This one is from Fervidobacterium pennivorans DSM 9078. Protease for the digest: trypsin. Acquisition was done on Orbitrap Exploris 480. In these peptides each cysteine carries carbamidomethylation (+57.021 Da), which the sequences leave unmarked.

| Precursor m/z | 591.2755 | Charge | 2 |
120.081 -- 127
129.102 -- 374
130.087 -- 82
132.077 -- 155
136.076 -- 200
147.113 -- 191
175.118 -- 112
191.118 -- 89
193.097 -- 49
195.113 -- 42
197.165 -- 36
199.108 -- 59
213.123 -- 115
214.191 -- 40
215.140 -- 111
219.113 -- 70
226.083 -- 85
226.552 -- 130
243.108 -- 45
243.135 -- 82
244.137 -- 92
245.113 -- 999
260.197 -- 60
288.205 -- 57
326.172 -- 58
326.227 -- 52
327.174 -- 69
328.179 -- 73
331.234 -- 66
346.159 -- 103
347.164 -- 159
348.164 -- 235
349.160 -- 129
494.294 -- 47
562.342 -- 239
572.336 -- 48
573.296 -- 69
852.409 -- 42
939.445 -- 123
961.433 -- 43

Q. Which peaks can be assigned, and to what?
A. 147.113: y1 +K; 260.197: y2 +I; 331.234: y3 +A; 494.294: y4 +Y; 852.409: y7 +DNE; 939.445: y8 +S; 243.108: b2 +NQ; 129.102: y1-H2O; 130.087: y1-NH3; 226.083: b2-NH3; 136.076: immonium Y

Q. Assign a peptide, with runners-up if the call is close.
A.
  NQSDNEYAIK (confident, 99%)

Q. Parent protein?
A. SnoaL-like domain-containing protein (Ferpe_1064, H9UCC8), residues 6 to 15.

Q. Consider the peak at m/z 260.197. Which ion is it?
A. The identity of the m/z 260.197 peak is y2: the last 2 residues (IK), charge 1+.

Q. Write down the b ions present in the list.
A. b2.

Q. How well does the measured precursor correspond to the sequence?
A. Theory gives m/z 591.2753; the error is then +0.4 ppm.